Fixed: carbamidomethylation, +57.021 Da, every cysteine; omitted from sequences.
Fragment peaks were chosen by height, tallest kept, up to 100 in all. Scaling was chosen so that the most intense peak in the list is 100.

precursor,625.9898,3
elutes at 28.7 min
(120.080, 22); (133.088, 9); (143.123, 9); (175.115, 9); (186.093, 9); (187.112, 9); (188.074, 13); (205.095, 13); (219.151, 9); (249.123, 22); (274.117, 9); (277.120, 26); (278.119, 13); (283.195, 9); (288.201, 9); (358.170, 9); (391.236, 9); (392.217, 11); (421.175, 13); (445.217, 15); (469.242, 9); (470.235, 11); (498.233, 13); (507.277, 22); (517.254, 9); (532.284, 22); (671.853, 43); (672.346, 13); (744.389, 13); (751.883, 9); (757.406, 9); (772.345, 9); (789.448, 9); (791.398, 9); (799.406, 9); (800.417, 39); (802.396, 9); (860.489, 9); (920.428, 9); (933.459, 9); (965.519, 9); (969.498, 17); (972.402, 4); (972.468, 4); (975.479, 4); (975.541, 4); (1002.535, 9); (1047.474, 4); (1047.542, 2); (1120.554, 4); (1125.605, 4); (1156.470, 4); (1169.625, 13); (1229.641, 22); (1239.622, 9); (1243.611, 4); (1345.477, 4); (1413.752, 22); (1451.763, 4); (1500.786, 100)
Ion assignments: 532.284 y_5+, 507.277 y_9++, 671.853 y_12++, 1413.752 y_13+, 1500.786 y_14+, 800.417 y_15++, 277.120 b_2+, 1229.641 b_11+, 358.170 b_3-H2O+, 249.123 a_2+, 120.080 immonium F
Suggested sequence: EFVSAISELRPDSGVNR
P(correct): 0.90
Alternative assignments: none in contention
Molecular formula: C80H130N24O28
Monoisotopic mass: 1874.9486 Da
Error: -0.6 ppm
Bond coverage: 7 of 16
Observed mass: 1874.948 Da

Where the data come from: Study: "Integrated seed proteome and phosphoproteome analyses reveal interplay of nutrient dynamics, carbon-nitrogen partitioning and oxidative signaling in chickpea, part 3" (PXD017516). The sample derives from Cicer arietinum. Enzymatic digestion was performed using trypsin. Tandem mass spectra were obtained on TripleTOF 6600.